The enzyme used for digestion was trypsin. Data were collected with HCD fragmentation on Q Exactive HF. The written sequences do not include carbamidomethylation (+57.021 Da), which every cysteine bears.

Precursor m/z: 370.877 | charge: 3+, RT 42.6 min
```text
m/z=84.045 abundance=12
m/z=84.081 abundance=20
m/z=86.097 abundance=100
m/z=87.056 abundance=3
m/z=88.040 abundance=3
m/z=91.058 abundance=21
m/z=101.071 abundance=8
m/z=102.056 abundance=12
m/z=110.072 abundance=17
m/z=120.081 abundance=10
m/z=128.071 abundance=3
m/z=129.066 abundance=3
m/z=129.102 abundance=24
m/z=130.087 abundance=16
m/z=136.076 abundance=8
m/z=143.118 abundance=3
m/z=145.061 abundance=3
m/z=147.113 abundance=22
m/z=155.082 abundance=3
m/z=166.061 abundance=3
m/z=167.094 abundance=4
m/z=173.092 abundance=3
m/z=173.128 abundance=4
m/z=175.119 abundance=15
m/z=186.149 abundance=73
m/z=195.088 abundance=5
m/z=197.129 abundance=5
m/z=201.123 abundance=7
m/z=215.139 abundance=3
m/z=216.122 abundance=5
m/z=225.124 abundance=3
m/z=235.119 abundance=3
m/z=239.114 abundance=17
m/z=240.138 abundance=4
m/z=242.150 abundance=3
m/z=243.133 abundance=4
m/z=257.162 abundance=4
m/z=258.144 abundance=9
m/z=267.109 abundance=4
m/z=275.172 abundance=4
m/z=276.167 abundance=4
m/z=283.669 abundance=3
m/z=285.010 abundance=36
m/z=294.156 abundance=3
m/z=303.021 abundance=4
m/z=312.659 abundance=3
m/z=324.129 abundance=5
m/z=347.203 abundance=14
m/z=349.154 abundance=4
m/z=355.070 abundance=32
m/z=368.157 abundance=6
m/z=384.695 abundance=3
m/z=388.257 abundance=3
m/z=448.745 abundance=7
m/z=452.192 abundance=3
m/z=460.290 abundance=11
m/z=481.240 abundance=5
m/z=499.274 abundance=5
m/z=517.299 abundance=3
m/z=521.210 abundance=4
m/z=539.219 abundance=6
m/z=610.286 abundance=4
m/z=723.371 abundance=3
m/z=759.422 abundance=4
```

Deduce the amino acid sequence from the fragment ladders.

The 3+ precursor at m/z 370.877 corresponds to a neutral mass of 1109.609 Da.

Take water plus a proton (19.018) as the start and read the y series from the C-terminus:
y1 147.113: +128.095 = K
y2 275.172: +128.059 = Q
y3 388.257: +113.085 = L/I
y4 517.299: +129.042 = E
y6 759.422: +242.123 = a gap that fits E + L/I, or K + N (order open)
From the last y ion to the intact peptide (MH+): 351.19 = a gap that this step does not resolve

b ions read from the N-terminal end; the starting point is a proton (1.007):
b2 215.139: +214.132 = a gap that fits L/I + T (order open)
b4 481.240: +266.101 = a gap that fits E + H (order open)
b6 723.371: +242.131 = a gap that fits E + L/I, or K + N (order open)
What is left from the last b ion to MH+ less water: 369.23 = a gap that this step does not resolve

From b 215.139, y 759.422 and the neutral mass: 137.06 = H
From b 481.240, y 759.422 and the neutral mass: 129.04 = E
From b 481.240, y 517.299 and the neutral mass: 113.08 = L/I

From these steps alone: [gap 214.132]HELELQK. Leu and Ile weigh the same, so both are written L.

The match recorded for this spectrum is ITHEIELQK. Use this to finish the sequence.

- IT: calculated 214.132, observed 214.132
Peptide mass: 1109.608 Da (calculated).

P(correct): 0.99
Peak annotations: 86.10 [immonium L/I]; 129.10 [y(1)-H2O]; 147.11 [y(1)]; 84.08 [immonium K-NH3]; 110.07 [immonium H]; 130.09 [y(1)-NH3]; 84.05 [immonium E-H2O]; 102.06 [immonium E]; 258.14 [y(2)-NH3]; 101.07 [immonium Q]; 448.75 [y(7)^2+]; 368.16 [internal THE]; 481.24 [b(4)]; 499.27 [y(8)^2+]; 197.13 [b(2)-H2O]; 759.42 [y(6)]; 257.16 [y(2)-H2O]; 275.17 [y(2)]; 388.26 [y(3)]; 215.14 [b(2)]; 517.30 [y(4)]; 723.37 [b(6)]